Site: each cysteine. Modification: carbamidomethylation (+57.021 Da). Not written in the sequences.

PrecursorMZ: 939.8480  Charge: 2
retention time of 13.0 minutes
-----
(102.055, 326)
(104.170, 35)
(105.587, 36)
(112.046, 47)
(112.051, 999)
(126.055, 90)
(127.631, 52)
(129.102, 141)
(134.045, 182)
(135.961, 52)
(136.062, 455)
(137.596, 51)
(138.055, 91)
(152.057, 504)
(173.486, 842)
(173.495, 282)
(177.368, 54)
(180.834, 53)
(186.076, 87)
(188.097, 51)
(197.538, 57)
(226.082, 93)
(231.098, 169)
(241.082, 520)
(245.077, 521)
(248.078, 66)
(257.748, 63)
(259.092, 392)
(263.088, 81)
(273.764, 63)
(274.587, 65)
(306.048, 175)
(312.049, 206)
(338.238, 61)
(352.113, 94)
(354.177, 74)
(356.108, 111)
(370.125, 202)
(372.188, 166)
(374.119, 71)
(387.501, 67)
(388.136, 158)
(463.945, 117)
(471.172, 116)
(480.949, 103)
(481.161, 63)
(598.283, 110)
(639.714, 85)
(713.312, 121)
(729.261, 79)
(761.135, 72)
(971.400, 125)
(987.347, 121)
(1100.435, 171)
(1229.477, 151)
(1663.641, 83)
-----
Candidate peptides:
1. KNEPEDEEEEEEEED (prob. 0.99)
Calculated mass: 1877.6810 Da
Intensity explained: 22%
Bond coverage: 8 of 14
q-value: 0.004
Specificity: one end was not made by the enzyme
Order not shown by the fragments: K1-E3, P4-E5
Ions assigned: y1 at 134.045; y2 at 263.088; b3 at 372.188; b5 at 598.283; b6 at 713.312; b8 at 971.400; b9 at 1100.435; b10 at 1229.477; y2-H2O at 245.077; y3-H2O at 374.119; b3-H2O at 354.177; imm(E) at 102.055

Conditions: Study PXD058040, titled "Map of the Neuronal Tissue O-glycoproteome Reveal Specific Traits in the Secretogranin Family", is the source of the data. The sample was obtained from Homo sapiens. The sample: strain: SH-SY5Y; material: conditioned culture medium (secretome); genotype: wild type; medium: serum-free RPMI. The enzyme used for digestion was trypsin. MS/MS on Orbitrap Fusion, fragmentation by HCD.